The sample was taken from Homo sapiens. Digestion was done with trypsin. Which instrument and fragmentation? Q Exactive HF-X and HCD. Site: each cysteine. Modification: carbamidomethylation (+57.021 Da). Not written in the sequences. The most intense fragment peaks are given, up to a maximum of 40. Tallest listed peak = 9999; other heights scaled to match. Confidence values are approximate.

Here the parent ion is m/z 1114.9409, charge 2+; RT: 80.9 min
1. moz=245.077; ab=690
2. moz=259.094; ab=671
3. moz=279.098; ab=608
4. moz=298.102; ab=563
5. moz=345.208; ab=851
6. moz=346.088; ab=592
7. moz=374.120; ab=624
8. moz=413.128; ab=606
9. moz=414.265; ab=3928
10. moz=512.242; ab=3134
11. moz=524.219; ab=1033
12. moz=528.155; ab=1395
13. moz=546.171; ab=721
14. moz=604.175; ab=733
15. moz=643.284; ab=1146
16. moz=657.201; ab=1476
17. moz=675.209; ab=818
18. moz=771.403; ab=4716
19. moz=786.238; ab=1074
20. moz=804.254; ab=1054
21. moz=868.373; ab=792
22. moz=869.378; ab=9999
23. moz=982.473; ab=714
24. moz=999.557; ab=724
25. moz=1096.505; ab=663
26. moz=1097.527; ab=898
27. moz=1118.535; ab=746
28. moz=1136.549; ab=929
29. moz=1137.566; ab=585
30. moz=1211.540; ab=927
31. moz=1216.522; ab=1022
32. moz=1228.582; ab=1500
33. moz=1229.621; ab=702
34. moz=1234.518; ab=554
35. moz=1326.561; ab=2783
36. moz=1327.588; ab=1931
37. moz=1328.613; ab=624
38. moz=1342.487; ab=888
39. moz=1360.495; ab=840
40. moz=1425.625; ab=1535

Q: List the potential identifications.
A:
1) EADDDEEVDDNIPEMPS(+79.97)PK(+4.03) - very high

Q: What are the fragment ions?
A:
869.38 y7
771.40 y7-H3PO4
414.27 y4-H3PO4
512.24 y4
1326.56 y11
1425.63 y12
1228.58 y11-H3PO4
657.20 b6-H2O
528.16 b5-H2O
643.28 y5
786.24 b7-H2O
804.25 b7
1211.54 y10
1342.49 b12-H2O
1360.50 b12
675.21 b6
546.17 b5
982.47 y8
245.08 int(DE)
259.09 int(EE)
1096.51 y9
374.12 int(DEE)
413.13 b4-H2O
346.09 int(DDD)
298.10 b3-H2O

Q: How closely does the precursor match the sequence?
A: +0.8 ppm, based on a calculated m/z of 1114.9400.